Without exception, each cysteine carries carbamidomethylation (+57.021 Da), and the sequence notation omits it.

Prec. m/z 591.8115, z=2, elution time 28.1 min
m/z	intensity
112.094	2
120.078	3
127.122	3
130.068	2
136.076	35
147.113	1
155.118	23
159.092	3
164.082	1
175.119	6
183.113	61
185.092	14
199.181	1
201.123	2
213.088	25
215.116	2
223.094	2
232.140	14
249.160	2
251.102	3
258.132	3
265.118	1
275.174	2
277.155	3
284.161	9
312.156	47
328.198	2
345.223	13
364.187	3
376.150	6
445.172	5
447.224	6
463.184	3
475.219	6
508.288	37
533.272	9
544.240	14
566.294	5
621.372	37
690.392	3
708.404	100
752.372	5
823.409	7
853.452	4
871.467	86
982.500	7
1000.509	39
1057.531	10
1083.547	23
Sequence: [Delta:H(2)C(2)]-VGEYSLYIGR
Confidence: 85%
Could also be: anything else 15%
PTMs: an acetaldehyde adduct on the N-terminus
Calculated monoisotopic mass: 1181.6081 Da
Error: +0.3 ppm
Intensity explained: 82%
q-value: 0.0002
Protein match: Serum amyloid P-component (APCS, P02743)
Protein positions: 87-96
Order not shown by the fragments: none
Peak labels: imm Y = 136.076; a2 = 155.118; y1 = 175.119; b2 = 183.113; internal SL = 201.123; y2-NH3 = 215.116; y2 = 232.140; internal LY-CO = 249.160; internal YS = 251.102; internal LY = 277.155; a3 = 284.161; b3 = 312.156; y3-NH3 = 328.198; y3 = 345.223; internal YSL = 364.187; a4 = 447.224; b4 = 475.219; y4 = 508.288; b5-H2O = 544.240; y5 = 621.372; y6-H2O = 690.392; y6 = 708.404; y7-H2O = 853.452; y7 = 871.467; y8-H2O = 982.500; y8 = 1000.509; y9 = 1057.531

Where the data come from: Taxonomy: Homo sapiens. The sample: material: amniotic fluid. The protein sample was treated with trypsin for digestion. Instrument for these spectra: Orbitrap Exploris 480.